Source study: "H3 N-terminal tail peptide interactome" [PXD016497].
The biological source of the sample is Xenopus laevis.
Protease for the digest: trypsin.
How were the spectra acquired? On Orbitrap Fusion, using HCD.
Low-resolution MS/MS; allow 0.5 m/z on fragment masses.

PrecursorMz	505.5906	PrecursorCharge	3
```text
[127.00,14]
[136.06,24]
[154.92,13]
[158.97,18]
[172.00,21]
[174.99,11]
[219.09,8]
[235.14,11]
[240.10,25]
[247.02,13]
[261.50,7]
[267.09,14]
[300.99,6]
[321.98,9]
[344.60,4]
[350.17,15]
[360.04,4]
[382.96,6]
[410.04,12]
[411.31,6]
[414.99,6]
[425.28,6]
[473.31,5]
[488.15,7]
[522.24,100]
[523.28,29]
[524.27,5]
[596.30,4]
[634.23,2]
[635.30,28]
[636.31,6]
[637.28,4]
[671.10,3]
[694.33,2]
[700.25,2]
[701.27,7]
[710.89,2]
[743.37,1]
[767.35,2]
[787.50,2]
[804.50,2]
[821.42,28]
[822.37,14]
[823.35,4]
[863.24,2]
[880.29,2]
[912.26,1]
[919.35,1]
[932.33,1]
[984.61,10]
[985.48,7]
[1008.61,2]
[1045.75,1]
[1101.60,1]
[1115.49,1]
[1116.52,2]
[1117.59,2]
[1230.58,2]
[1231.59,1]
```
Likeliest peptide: GNIDMYWIPHIR
How sure: 0.99
Next best: n/a
Elemental formula: C70H103N19O17S
Mass error: -0.0 ppm
Matched intensity: 65%
Bonds covered: 9 of 11
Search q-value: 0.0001
Precursor neutral mass: 1513.750 Da
Peaks accounted for:
- 522.24: y4
- 523.28: y4 isotope
- 821.42: y6
- 635.30: y5
- 136.06: Imm-Y
- 172.00: b2
- 158.97: Imm-W
- 822.37: y6 isotope
- 267.09: b3-H2O
- 154.92: b2-NH3
- 174.99: y1
- 984.61: y7
- 985.48: y7 isotope
- 261.50: y4 2+
- 488.15: b8-H2O 2+
- 425.28: y3
- 411.31: y6 2+
- 636.31: y5 isotope
- 694.33: b6
- 1230.58: y9
- 880.29: b7
- 1115.49: y8
- 1231.59: y9 isotope